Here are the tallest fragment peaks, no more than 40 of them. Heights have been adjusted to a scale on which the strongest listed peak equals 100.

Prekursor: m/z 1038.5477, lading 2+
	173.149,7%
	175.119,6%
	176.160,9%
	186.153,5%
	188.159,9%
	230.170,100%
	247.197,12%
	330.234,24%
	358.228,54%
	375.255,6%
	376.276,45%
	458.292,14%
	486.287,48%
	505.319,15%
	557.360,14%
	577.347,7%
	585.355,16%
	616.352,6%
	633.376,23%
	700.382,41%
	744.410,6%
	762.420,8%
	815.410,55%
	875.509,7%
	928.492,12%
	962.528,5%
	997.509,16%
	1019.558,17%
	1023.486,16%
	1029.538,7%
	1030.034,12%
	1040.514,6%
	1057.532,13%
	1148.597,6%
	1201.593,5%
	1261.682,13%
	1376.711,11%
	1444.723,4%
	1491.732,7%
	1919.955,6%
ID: (tmt)-QQVDDLEGSLEQEK(tmt)
Estimated probability: 0.99
Mods: a TMT 6/10/11-plex tag on the N-terminus and a TMT 6/10/11-plex tag on K14
Calculated monoisotopic mass: 2075.0788 Da
Error: +1.0 ppm
Backbone bonds with an ion: 13 of 13
Stretches of unproven order: none
Labelled peaks: 376.276: y(1), 505.319: y(2), 633.376: y(3), 762.420: y(4), 875.509: y(5), 962.528: y(6), 1019.558: y(7), 1148.597: y(8), 1261.682: y(9), 1376.711: y(10), 1491.732: y(11), 358.228: b(1), 486.287: b(2), 585.355: b(3), 700.382: b(4), 815.410: b(5), 928.492: b(6), 1057.532: b(7), 1201.593: b(9), 616.352: y(3)-NH3, 744.410: y(4)-H2O, 1040.514: b(7)-NH3, 330.234: a(1), 458.292: a(2), 557.360: a(3), 1029.538: precursor-H2O^2+, 1030.034: precursor-NH3^2+, 230.170: cleaved tag

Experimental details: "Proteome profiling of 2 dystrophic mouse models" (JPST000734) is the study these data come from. Sample organism: Mus musculus. Enzyme used for proteolysis: trypsin. Instrument: Q Exactive, HCD.